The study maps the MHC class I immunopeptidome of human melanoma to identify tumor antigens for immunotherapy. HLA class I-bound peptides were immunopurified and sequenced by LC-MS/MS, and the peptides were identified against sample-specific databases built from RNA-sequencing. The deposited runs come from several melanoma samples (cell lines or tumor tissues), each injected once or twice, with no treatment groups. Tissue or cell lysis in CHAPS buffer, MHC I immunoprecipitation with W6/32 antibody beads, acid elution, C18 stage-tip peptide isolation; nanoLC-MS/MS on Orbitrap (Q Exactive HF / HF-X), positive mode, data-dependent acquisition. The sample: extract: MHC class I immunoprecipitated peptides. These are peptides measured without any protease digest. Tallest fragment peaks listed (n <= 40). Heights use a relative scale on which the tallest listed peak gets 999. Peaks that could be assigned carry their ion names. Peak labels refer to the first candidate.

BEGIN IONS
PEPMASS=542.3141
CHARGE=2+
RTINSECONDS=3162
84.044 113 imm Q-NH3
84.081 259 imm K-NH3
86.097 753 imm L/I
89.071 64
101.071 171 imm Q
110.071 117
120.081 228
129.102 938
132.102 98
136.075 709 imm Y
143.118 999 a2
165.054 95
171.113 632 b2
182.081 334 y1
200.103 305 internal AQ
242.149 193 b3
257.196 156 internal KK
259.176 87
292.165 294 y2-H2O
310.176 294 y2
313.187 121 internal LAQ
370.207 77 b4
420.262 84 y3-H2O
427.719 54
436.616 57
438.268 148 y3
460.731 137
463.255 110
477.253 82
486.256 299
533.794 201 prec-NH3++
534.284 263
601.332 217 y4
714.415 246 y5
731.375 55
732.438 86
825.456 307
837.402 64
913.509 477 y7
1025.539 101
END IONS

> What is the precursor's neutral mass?
Taking the proton mass 1.00728 off the m/z and then multiplying by 2 gives 1082.614 Da.

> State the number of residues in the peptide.
Residues: 9.

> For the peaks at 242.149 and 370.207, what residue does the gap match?
They sit 128.058 apart, and that matches glutamine (Q) (residue mass 128.059).

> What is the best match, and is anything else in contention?
* GLAQLYKKY (confidence 85%)
* GLAQIYKKY (confidence 10%)

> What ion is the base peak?
Assignment for m/z 143.118: a2, i.e. the first 2 residues (GL), charge 1+, minus CO.

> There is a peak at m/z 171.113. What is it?
The identity of the m/z 171.113 peak is b2: the first 2 residues (GL), charge 1+.